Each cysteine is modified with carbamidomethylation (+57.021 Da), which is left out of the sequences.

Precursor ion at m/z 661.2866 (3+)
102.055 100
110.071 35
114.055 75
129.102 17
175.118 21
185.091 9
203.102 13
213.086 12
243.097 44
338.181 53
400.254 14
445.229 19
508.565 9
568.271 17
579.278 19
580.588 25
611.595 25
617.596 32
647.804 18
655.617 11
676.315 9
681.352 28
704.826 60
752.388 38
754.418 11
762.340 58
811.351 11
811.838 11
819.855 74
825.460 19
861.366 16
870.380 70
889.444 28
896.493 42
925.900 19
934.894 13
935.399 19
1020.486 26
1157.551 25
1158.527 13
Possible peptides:
#1 [Acetyl]-AETDDGGHHMHALTEYR | high, 99%
Modifications: acetylation on the N-terminus
Chemical formula: C82H120N26O30S
Calculated mass: 1980.8384 Da
Mass error: -0.2 ppm
Precursor neutral mass: 1980.838 Da
Order taken from the database: T14-E15
Peaks accounted for: [(102.055, "Imm-E"), (110.071, "Imm-H"), (114.055, "b(1)"), (175.118, "y(1)"), (243.097, "b(2)"), (338.181, "y(2)"), (445.229, "y(7)^2+"), (568.271, "y(4)"), (579.278, "y(9)^2+"), (580.588, "y(15)^3+"), (647.804, "y(10)^2+"), (655.617, "precursor-NH3^3+"), (676.315, "y(11)^2+"), (681.352, "y(5)"), (704.826, "y(12)^2+"), (752.388, "y(6)"), (762.340, "y(13)^2+"), (811.351, "y(14)-NH3^2+"), (819.855, "y(14)^2+"), (861.366, "y(15)-H2O^2+"), (870.380, "y(15)^2+"), (889.444, "y(7)"), (925.900, "y(16)-H2O^2+"), (934.894, "y(16)^2+"), (935.399, "y(16)^2+ iso1"), (1020.486, "y(8)"), (1157.551, "y(9)")]

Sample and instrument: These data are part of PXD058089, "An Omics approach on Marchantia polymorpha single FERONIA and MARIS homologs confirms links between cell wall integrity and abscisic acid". The specimen is from Marchantia polymorpha. Digest: trypsin. Note that the data were acquired on Q Exactive Plus with HCD fragmentation.